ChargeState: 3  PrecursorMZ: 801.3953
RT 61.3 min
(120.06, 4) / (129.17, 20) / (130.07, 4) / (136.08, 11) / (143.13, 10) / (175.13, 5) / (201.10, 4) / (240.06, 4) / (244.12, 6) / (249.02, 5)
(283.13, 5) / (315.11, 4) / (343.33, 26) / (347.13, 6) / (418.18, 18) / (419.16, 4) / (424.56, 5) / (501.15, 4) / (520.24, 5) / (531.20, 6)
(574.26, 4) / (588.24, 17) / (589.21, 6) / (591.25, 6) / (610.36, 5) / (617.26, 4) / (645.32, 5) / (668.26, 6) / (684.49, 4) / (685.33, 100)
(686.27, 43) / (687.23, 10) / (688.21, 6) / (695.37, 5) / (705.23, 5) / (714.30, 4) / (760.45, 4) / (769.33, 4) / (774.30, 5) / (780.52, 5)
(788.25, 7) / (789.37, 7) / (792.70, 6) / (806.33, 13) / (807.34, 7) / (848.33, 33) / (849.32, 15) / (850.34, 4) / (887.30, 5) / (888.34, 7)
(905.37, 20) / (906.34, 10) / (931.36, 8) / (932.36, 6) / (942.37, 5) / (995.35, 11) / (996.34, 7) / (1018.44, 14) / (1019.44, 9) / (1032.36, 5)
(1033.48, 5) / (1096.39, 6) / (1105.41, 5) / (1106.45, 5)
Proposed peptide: KDLYANTVLSGGSTM(+15.99)YPGIAD(+57.02)R
ID confidence: 90%
Other contenders: none in contention
Mods: oxidation on M15 and carbamidomethylation on D21
Chemical formula: C103H164N28O36S
Calculated monoisotopic mass: 2401.1584 Da
Cleavages seen: 17 of 21
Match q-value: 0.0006
Observed mass: 2401.164 Da
Order not fixed by the main ion series: K1-D2, L3-Y4, S10-G12
Annotation: 175.13 (y1); 347.13 (y2); 418.18 (y3); 531.20 (y4); 588.24 (y5); 685.33 (y6); 343.33 (y6++); 848.33 (y7); 995.35 (y8); 1096.39 (y9); 244.12 (b2); 520.24 (b4); 591.25 (b5); 705.23 (b6); 806.33 (b7); 905.37 (b8); 1018.44 (b9); 610.36 (b12++); 668.26 (y6-NH3); 574.26 (b5-NH3); 888.34 (b8-NH3); 136.08 (imm Y); 419.16 (y3 isotope); 589.21 (y5 isotope); 686.27 (y6 isotope); 807.34 (b7 isotope); 996.34 (y8 isotope); 1019.44 (b9 isotope)

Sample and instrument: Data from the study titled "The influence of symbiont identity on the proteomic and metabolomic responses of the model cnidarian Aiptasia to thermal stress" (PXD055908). The analysed material came from Exaiptasia diaphana. Conditions of this sample: material: host tissue fraction (symbionts removed). Digest: trypsin. Data were collected with HCD fragmentation on Orbitrap Fusion Lumos. Fragment masses are of low resolution, good to about 0.5 m/z.